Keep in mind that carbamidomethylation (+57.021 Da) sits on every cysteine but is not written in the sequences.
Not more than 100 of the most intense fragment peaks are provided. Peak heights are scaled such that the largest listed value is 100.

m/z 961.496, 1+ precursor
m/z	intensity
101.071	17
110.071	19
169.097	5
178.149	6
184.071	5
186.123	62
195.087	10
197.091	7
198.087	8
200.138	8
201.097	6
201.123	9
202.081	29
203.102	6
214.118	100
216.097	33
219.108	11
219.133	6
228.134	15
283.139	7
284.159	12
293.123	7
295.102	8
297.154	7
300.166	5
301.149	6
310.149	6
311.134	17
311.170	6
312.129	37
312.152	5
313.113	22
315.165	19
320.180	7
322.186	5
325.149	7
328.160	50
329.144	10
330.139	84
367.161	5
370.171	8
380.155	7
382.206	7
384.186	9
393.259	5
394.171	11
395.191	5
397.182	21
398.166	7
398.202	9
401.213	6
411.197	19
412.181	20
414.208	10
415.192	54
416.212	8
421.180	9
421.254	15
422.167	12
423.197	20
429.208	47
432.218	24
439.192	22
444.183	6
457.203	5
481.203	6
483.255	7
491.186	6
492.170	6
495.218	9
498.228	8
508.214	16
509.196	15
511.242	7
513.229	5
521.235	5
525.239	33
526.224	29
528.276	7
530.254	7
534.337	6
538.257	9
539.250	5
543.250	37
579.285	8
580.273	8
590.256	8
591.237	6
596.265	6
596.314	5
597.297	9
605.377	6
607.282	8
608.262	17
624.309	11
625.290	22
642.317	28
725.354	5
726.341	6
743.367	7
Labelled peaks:
219.133: y2 +TV
320.180: y3 +T
214.118: b2 +NV
328.160: b3 +N
415.192: b4 +S
543.250: b5 +Q
642.317: b6 +V
743.367: b7 +T
201.123: y2-18
397.182: b4-18
398.166: b4-17
525.239: b5-18
526.224: b5-17
624.309: b6-18
625.290: b6-17
725.354: b7-18
726.341: b7-17
186.123: a2
300.166: a3
283.139: internal VNS-18
297.154: internal SQV-18
301.149: internal VNS
312.129: internal NSQ-18
315.165: internal SQV
330.139: internal NSQ
416.212: internal SQVT
429.208: internal VNSQ
101.071: immonium Q
Assignment: NVNSQVTTV
Confidence: 99%
Mods: none | Elemental formula: C39H68N12O16 | Calculated monoisotopic mass: 960.4876 Da | Share of listed intensity explained: 50% | Backbone bonds with an ion: 6 of 8 | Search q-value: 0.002 | Source protein: Palmitoyl-protein thioesterase 1 (PPT1, P50897) | Residues: 87-95 | Precursor neutral mass: 960.489 Da | Residues whose order the peaks leave open: N1-V2, T8-V9

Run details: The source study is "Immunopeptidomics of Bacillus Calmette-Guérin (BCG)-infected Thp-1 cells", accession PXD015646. The sample: organism: Homo sapiens infected with Mycobacterium bovis BCG; strain: THP-1; material: macrophage-like cells (PMA-differentiated); treatment: infection with BCG-GFP; extract: HLA class I-bound peptides (W6/32 immunoprecipitation); fraction: pooled odd HPLC fractions. The spectra come from peptides that were not subjected to protease digestion. Data acquired on Orbitrap Fusion Lumos.